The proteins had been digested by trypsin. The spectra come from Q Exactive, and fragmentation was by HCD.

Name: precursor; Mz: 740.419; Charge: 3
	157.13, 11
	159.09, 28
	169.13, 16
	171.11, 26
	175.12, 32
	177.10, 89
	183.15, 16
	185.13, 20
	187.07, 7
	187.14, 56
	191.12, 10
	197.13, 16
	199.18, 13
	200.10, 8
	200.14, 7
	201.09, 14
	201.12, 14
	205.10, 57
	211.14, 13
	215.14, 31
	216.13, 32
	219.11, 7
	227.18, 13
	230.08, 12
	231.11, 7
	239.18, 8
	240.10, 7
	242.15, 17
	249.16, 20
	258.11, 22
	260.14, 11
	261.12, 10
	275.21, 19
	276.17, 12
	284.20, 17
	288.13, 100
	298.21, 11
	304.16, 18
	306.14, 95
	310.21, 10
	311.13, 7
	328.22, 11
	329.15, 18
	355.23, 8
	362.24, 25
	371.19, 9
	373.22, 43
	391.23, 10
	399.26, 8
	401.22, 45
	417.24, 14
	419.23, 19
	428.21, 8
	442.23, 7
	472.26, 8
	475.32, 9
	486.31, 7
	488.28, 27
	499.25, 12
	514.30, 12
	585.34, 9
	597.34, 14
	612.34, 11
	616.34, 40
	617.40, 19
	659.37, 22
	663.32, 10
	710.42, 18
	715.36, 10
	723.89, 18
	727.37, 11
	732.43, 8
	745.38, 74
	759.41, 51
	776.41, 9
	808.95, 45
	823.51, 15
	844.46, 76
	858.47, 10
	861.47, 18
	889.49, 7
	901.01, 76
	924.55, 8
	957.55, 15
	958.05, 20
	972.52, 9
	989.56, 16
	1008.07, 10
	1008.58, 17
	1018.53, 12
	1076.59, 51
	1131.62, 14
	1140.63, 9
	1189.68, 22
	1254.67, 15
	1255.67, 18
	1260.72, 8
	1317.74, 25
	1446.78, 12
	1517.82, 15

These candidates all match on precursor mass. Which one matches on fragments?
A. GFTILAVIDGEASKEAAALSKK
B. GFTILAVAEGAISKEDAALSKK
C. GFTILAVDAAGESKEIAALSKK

Option B: GFTILAVAEGAISKEDAALSKK. For the b and y ions, the match counts are 14 for A, 24 for B and 16 for C.

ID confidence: 99%
Annotated peaks:
157.13  int. LA-CO
171.11  int. AV
177.10  a2
185.13  int. LA
187.07  int. EG
187.14  int. TI-CO
197.13  int. TI-H2O
199.18  int. IL-CO
201.09  int. AE
201.12  int. IS
205.10  b2
215.14  int. TI
216.13  int. SK
227.18  int. IL
240.10  int. AEG-H2O
242.15  int. AVA
258.11  int. AEG
275.21  y2
284.20  int. LAV
288.13  b3-H2O
298.21  int. ILA
306.14  b3
310.21  int. TIL-H2O
328.22  int. TIL
329.15  int. AEGA
355.23  int. LAVA
362.24  y3
371.19  int. AVAE
391.23  a4
399.26  int. TILA
401.22  b4-H2O
419.23  b4
475.32  y4
514.30  b5-H2O
585.34  b6-H2O
617.40  y6
659.37  y13 2+
723.89  y14 2+
732.43  y7
759.41  y15 2+
808.95  y16 2+
844.46  y17 2+
861.47  y8
901.01  y18 2+
957.55  y19 2+
958.05  y19 2+ M+1
989.56  y9
1008.07  y20 2+
1008.58  y20 2+ M+1
1076.59  y10
1189.68  y11
1260.72  y12
1317.74  y13
1446.78  y14
1517.82  y15